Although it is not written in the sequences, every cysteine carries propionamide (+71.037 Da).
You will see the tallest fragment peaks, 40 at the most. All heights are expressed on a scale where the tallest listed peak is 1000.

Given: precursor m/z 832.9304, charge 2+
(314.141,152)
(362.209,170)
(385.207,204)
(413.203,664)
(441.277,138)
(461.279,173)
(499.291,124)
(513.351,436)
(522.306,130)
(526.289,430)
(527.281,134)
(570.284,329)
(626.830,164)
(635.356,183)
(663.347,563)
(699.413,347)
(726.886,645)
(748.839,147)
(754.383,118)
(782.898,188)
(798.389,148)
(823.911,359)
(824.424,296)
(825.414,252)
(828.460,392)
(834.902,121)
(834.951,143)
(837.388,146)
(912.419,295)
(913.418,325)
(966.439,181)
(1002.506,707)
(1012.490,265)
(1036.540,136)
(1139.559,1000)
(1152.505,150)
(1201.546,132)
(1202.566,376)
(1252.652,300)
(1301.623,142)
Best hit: PDTVIHCEGEPIKR
ID confidence: 99%
Other possibilities: nothing close
PTMs: only the fixed ones | Calculated monoisotopic mass: 1663.8352 Da | Error: +6.6 ppm | Bonds covered: 7 of 13 | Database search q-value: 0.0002 | From protein: Transitional endoplasmic reticulum ATPase (VCP, P55072) | Neutral mass: 1663.846 Da | Residues the ladder does not order: P1-D2, T3-V4, G9-E10, P11-R14
Fragment matches: 513.351 -> y4 | 699.413 -> y6 | 828.460 -> y7 | 1002.506 -> y8 | 1139.559 -> y9 | 570.284 -> y9 2+ | 1252.652 -> y10 | 626.830 -> y10 2+ | 726.886 -> y12 2+ | 413.203 -> b4 | 526.289 -> b5 | 663.347 -> b6 | 837.388 -> b7 | 966.439 -> b8 | 1152.505 -> b10 | 385.207 -> a4 | 635.356 -> a6 | 823.911 -> prec-H2O 2+ | 824.424 -> prec-NH3 2+

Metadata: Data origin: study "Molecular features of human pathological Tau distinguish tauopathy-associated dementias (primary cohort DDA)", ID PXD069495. Material from Homo sapiens was analysed. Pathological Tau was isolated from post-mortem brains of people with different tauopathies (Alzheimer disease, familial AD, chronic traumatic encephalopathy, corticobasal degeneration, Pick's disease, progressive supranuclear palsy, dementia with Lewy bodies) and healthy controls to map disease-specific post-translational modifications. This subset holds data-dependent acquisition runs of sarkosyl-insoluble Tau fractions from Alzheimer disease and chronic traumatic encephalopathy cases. Sample details: material: cerebral cortex; clinical group: chronic traumatic encephalopathy; extract: sarkosyl-insoluble fraction. The enzyme used for digestion was trypsin. Acquisition was done on timsTOF Pro.